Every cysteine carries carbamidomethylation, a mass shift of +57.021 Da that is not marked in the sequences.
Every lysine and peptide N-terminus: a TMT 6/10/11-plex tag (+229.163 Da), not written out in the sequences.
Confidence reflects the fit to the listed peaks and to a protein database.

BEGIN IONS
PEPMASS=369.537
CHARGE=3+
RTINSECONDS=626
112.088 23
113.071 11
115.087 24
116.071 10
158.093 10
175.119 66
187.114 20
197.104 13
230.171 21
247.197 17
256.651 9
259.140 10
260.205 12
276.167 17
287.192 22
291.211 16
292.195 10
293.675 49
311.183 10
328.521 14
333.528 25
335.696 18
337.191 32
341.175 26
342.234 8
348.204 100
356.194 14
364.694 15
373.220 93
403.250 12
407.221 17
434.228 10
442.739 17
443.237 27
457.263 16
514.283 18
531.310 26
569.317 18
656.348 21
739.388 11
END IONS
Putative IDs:
#1 GM[Oxidation]SGRPTR	99%
Mods: oxidation on M2
Chemical formula: C41[13C]4H80N15[15N]O14S
Monoisotopic mass: 1105.5865 Da
Share of listed intensity explained: 66%
Protein: Cytosol aminopeptidase (Lap3, Q9CPY7)
Location: 498-505
Order not shown by the fragments: G4-R5
Ion assignments:
prec-64^3	348.204
y3	373.220
y1	175.119
y5^2	293.675
y6^2	337.191
imm R-17	112.088
b1	287.192
y6-17	656.348
tag ion	230.171
y3^2	187.114
y5-17	569.317
b4-64	514.283
y2	276.167
b6-18^2	407.221
b3-64	457.263
y3-17	356.194
y2-17	259.140
y1-17	158.093
GRP internal	311.183
b2	434.228
y4-17^2	256.651

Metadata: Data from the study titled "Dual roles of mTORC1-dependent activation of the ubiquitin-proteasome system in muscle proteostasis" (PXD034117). The sample was obtained from Mus musculus. Sample details: material: skeletal muscle. Proteins were digested with trypsin. The instrument used was Q Exactive HF.